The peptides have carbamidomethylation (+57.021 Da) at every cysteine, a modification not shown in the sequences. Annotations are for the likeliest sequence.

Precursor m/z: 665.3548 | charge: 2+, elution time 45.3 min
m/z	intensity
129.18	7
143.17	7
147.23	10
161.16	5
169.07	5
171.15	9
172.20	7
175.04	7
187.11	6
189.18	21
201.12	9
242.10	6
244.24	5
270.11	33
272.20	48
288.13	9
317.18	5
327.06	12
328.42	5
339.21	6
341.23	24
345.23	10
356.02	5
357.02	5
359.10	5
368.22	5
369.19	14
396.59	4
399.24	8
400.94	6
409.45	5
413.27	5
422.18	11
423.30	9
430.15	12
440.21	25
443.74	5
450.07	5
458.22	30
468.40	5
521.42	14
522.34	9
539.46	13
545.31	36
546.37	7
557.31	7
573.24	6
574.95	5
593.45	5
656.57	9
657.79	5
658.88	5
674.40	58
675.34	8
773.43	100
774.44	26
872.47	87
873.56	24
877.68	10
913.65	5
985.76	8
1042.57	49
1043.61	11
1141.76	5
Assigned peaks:
| m/z | ion |
|---|---|
| 161.16 | a2 |
| 171.15 | b2-H2O |
| 175.04 | y1 |
| 189.18 | b2 |
| 270.11 | b3-H2O |
| 272.20 | y2 |
| 288.13 | b3 |
| 317.18 | a4 |
| 327.06 | b4-H2O |
| 345.23 | b4 |
| 440.21 | y4-H2O or b5-H2O |
| 458.22 | y4 or b5 |
| 545.31 | y5 |
| 546.37 | y5 13C |
| 557.31 | b6 |
| 674.40 | y6 |
| 675.34 | y6 13C |
| 773.43 | y7 |
| 774.44 | y7 13C |
| 872.47 | y8 |
| 873.56 | y8 13C |
| 1042.57 | y10 |
| 1043.61 | y10 13C |
| 1141.76 | y11 |
Hits: {"TSVGLVVESGEPR": "high, 99%"}
Molecular formula: C56H96N16O21; Precursor mass error: +1.1 ppm; Intensity explained: 68%; Bond coverage: 9 of 12; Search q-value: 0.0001; Precursor neutral mass: 1328.695 Da; Stretches of unproven order: T1-S2, S9-E11

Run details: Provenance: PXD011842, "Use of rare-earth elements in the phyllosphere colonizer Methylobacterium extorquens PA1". Sample species: Methylorubrum extorquens PA1. Recorded for this sample: strain: PA1; material: bacterial cells. Peptides were produced with trypsin as the protease. The peptide ions were fragmented by HCD; the mass spectrometer was Orbitrap Fusion. Fragment masses are of low resolution, good to about 0.5 m/z.